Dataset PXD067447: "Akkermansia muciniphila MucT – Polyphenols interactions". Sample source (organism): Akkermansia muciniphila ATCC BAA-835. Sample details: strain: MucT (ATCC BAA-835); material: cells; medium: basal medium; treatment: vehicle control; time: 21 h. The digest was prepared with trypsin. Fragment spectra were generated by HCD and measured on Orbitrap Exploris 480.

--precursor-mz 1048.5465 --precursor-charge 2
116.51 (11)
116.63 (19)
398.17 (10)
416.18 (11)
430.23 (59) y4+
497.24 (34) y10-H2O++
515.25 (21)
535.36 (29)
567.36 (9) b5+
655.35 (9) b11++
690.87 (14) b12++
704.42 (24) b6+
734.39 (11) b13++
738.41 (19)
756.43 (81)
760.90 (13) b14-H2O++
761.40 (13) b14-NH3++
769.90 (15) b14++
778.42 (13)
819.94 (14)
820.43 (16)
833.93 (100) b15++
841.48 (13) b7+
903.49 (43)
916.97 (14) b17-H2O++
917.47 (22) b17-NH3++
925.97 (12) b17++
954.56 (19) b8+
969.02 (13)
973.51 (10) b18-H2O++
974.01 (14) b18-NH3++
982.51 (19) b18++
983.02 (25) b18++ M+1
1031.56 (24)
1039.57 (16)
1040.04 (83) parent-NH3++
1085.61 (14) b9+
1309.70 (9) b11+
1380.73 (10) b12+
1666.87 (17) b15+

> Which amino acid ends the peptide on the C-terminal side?
Asparagine, symbol N.

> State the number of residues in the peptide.
A total of 19 residues.

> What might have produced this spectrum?
RLSPLHHIMSHASAQPSLN
Posterior probability: 99%

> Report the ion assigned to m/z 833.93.
The ion observed at m/z 833.93 is b15++. It represents the first 15 residues (RLSPLHHIMSHASAQ), charge 2+.

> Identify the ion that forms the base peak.
The peak at m/z 833.93 is the ion b15++, which here means the first 15 residues (RLSPLHHIMSHASAQ), charge 2+.

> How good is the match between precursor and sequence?
The m/z should be 1048.5445 in theory, so the error is +1.9 ppm.

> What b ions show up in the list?
b5, b6, b7, b8, b9, b11, b12, b13, b14, b15, b17 and b18.